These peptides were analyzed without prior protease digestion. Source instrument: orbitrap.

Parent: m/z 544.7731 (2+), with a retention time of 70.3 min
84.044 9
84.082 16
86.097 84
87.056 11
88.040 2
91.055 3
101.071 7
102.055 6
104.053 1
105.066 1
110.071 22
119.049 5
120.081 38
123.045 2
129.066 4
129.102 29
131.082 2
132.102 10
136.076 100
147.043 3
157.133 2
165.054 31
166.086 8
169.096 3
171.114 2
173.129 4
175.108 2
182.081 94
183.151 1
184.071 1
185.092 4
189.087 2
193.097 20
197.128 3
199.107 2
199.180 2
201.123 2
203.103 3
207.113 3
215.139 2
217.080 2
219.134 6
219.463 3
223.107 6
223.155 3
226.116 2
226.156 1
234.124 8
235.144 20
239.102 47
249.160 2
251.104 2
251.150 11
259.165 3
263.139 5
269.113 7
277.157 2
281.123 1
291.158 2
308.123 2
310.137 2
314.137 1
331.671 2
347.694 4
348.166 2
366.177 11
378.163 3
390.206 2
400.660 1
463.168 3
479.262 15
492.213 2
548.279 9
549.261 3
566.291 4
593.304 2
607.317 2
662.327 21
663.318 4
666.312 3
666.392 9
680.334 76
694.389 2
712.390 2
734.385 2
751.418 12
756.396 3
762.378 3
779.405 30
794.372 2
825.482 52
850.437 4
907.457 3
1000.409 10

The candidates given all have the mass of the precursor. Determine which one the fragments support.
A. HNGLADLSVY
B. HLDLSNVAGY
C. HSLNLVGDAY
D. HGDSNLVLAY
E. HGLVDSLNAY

B. Matched fragment ions of the b and y series: 2 for A, 12 for B, 2 for C, 2 for D and 2 for E.

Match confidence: very high
Labelled peaks:
mz,ion
182.081,y1+
239.102,y2+
310.137,y3+
251.150,b2+
366.177,b3+
479.262,b4+
566.291,b5+
680.334,b6+
779.405,b7+
390.206,b7++
850.437,b8+
907.457,b9+
348.166,b3-H2O+
548.279,b5-H2O+
662.327,b6-H2O+
663.318,b6-NH3+
331.671,b6-H2O++
762.378,b7-NH3+
223.155,a2+
101.071,int AG-CO
129.066,int AG
171.114,int VA
173.129,int LS-CO
201.123,int LS
86.097,immonium L/I
87.056,immonium N
88.040,immonium D
110.071,immonium H
136.076,immonium Y